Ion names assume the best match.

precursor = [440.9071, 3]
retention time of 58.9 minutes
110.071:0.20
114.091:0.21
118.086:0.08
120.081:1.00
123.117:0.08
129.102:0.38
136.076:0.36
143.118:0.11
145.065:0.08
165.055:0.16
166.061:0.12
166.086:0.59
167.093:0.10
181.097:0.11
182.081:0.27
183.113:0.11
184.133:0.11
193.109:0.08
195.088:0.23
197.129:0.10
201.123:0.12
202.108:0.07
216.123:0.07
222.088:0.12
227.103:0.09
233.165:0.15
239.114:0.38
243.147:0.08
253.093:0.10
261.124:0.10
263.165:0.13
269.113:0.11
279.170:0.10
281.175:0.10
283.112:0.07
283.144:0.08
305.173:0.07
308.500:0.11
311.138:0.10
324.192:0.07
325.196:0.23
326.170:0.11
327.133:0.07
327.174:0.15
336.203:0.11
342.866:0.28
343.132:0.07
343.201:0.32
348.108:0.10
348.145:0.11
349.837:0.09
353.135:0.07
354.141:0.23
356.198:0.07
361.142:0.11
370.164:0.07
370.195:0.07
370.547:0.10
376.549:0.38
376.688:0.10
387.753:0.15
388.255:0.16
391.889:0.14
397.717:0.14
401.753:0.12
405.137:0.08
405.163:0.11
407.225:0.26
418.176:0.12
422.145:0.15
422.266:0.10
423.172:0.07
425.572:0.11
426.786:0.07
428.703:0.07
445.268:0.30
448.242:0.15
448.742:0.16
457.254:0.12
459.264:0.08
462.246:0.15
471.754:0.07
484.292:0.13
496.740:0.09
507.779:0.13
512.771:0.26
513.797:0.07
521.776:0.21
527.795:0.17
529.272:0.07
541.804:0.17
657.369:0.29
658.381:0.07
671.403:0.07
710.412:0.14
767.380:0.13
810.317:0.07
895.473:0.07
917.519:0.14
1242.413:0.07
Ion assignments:
* 120.081 = imm(F)
* 166.086 = y1
* 239.114 = b2
* 407.225 = y10^3
* 512.771 = b9-18^2
* 354.141 = b3
* 521.776 = b9^2
* 110.071 = imm(H)
* 541.804 = y9^2
* 448.742 = b8^2 13C
* 448.242 = b8^2
* 767.380 = b7
* 484.292 = y8^2
* 279.170 = y2
* 895.473 = b8
Top hit: THDSRAVKFLF - 99%
Mods: none; Chemical formula: C61H93N17O16; Calculated monoisotopic mass: 1319.6986 Da; Error: +0.6 ppm; Bonds covered: 7 of 10; From protein: E3 ubiquitin-protein ligase TRIP12 (TRIP12, Q14669); Residues: 1890-1900; Measured neutral mass: 1319.699 Da; Order not fixed by the main ion series: S4-V7

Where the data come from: Sample species: Homo sapiens. Sample details: extract: HLA-I bound peptides (immunoprecipitation). Protease treatment was omitted before the peptides were measured. Spectra from Orbitrap Fusion Lumos, fragmentation method HCD.